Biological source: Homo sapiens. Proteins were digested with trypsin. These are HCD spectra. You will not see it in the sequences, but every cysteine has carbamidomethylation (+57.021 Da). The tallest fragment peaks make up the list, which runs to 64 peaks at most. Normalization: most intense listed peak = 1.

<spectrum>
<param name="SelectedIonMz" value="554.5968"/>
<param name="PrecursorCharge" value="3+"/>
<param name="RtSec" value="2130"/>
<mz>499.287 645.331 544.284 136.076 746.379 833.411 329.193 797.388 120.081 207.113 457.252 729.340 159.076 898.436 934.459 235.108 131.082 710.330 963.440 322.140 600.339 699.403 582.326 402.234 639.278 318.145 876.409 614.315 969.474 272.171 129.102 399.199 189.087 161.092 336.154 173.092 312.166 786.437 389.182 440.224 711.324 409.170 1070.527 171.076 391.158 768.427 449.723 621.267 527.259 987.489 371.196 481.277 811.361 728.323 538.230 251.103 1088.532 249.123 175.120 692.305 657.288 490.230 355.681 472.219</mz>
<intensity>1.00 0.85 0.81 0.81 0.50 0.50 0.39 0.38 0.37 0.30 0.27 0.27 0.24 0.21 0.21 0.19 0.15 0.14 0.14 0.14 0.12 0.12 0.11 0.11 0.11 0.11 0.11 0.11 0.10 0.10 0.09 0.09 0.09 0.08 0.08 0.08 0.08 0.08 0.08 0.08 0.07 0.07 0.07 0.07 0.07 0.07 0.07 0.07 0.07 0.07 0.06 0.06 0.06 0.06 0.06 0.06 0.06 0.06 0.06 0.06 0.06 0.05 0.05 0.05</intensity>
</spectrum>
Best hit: TGYSFTATSTTSQGPR - 99%
Chemical formula: C70H108N20O27; Explained intensity: 65%; Backbone bonds with an ion: 13 of 15; Protein match: Trem-like transcript 2 protein (TREML2, Q5T2D2); Position in protein: 188-203; Measured neutral mass: 1660.769 Da; Residues the ladder does not order: T1-G2, F5-T6
Peaks accounted for: y1 (175.120), y2 (272.171), y3 (329.193), y4 (457.252), y5 (544.284), y6 (645.331), y7 (746.379), y8 (833.411), y9 (934.459), b2 (159.076), b3 (322.140), b4 (409.170), b6 (657.288), b7 (728.323), y3-NH3 (312.166), y4-NH3 (440.224), y5-NH3 (527.259), y10-H2O (987.489), y11-H2O (1088.532), b4-H2O (391.158), b5-H2O (538.230), b6-H2O (639.278), b8-H2O (811.361), a2 (131.082), internal TS-CO (161.092), internal TS-H2O (171.076), internal TA (173.092), internal TS (189.087), internal SF-CO (207.113), internal SF (235.108), internal FT (249.123), internal YS (251.103), internal SFT-H2O (318.145), internal SFT (336.154), imm(F) (120.081), imm(Y) (136.076)